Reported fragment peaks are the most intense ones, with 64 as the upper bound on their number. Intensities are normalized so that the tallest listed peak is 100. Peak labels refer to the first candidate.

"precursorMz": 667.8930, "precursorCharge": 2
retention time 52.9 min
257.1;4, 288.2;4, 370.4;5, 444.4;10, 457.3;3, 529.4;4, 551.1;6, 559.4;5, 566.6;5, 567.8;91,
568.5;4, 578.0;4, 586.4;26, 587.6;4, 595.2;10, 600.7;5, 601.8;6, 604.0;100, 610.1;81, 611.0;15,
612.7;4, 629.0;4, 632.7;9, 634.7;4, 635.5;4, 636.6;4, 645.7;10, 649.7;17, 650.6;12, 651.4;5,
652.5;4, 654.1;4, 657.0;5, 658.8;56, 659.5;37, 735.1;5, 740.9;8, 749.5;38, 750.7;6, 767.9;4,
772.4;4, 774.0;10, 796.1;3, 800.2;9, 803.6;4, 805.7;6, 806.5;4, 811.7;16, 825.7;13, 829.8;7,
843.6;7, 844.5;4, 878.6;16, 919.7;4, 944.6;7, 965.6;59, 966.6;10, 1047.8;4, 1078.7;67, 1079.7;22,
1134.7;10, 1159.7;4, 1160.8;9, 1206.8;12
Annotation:
ion	m/z
y2	288.2
y4	529.4
y6	749.5
y7	878.6
y8	965.6
y9	1078.7
y10	1206.8
y10++	604.0
b3	370.4
b4	457.3
b7	806.5
b8	919.7
b9	1047.8
b10	1160.8
y10-H2O++	595.2
y5 or b5	586.4
precursor-H2O++	658.8
y6 iso1	750.7
y8 iso1	966.6
y9 iso1	1079.7
Peptide matches:
1) KKLSEYGLQLR: high, 99%
Intensity explained: 49% | Backbone bonds with an ion: 9 of 10

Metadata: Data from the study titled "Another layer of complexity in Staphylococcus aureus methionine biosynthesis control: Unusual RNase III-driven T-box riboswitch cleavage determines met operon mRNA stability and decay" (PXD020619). Species of origin: Staphylococcus aureus subsp. aureus str. Newman. Digestion enzyme: trypsin. Acquired with CID fragmentation. Fragment tolerance: 0.5 m/z.